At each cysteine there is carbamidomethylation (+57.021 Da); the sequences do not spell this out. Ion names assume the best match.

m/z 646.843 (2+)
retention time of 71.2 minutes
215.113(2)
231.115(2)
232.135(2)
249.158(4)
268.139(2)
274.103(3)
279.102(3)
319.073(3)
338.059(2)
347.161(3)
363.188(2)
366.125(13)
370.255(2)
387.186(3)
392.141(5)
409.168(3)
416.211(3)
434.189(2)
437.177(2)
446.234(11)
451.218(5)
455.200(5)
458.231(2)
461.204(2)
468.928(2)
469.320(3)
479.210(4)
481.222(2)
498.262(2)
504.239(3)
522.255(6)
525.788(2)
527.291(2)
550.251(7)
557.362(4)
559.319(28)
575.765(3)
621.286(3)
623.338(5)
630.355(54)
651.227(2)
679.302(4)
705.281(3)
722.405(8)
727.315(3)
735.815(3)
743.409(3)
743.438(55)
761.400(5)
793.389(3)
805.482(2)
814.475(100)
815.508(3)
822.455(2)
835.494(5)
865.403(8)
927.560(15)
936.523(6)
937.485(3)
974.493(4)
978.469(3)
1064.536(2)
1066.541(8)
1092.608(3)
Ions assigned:
347.161 y3 +DGR
446.234 y4 +V
559.319 y5 +I
630.355 y6 +A
743.438 y7 +L
814.475 y8 +A
927.560 y9 +I
366.125 b3 +SDY
479.210 b4 +I
550.251 b5 +A
215.113 y2-NH3
461.204 b4-H2O
451.218 a4
522.255 a5
Ranked matches:
  SDYIALAIVDGR | very strong
Molecular formula: C57H93N15O19
Share of listed intensity explained: 65%
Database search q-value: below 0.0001
Measured neutral mass: 1291.671 Da

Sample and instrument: Proteins were subjected to digestion with trypsin. Analysis was carried out on timsTOF Pro.